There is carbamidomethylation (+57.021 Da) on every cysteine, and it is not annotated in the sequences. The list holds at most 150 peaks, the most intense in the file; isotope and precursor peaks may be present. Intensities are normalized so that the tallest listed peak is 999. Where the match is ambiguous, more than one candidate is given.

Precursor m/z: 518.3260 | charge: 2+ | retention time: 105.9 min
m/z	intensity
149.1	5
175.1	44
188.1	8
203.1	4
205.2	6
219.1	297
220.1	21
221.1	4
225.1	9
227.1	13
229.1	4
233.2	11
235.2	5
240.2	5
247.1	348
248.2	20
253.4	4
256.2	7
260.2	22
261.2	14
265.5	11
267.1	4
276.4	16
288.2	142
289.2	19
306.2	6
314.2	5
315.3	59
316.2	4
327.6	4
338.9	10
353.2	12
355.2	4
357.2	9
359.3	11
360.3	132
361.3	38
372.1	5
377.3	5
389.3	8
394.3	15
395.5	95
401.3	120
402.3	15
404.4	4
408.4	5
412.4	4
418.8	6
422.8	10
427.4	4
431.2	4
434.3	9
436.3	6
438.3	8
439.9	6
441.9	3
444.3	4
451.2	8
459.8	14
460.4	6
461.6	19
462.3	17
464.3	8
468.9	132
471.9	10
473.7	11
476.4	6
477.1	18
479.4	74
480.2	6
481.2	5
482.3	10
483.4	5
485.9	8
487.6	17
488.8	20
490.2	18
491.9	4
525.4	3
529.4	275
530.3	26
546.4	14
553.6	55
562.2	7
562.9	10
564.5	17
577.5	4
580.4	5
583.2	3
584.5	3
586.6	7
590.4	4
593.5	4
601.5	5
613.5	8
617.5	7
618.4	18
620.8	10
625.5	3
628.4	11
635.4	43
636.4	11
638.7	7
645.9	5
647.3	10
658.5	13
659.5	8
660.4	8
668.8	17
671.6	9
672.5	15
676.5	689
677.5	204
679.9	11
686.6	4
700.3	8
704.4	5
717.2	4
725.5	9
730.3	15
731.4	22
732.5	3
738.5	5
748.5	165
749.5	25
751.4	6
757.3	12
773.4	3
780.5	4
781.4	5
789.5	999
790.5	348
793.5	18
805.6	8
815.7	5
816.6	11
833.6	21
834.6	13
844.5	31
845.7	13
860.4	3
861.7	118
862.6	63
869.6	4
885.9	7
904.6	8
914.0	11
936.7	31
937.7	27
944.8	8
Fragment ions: y1 = 175.1, y2 = 288.2, y3 = 401.3, y4 = 529.4, y5 = 676.5, y6 = 789.5, y6++ = 395.5, y7 = 936.7, y7++ = 468.9, b2 = 247.1, b3 = 360.3, b5 = 635.4, b6 = 748.5, b7 = 861.7, b6-NH3 = 731.4, b7-NH3 = 844.5, a2 = 219.1, a4 = 479.4, a7 = 833.6, b3 isotope = 361.3, y3 isotope = 402.3, y4 isotope = 530.3, b5 isotope = 636.4, y5 isotope = 677.5, b6-NH3 isotope = 732.5, b6 isotope = 749.5, y6 isotope = 790.5, b7-NH3 isotope = 845.7, b7 isotope = 862.6
Likeliest peptide: VFLFQLIR (90%)
Molecular formula: C52H82N12O10 | Monoisotopic mass: 1034.6277 Da | Mass error: +9.4 ppm | Cleavages seen: 7 of 7 | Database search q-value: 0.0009 | Observed mass: 1034.637 Da | Stretches of unproven order: none

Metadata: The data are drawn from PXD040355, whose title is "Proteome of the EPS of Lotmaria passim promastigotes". Digestion was done with trypsin. Mass spectrometer: LTQ Orbitrap Velos. Fragmentation method: CID. Fragment tolerance: 0.5 m/z.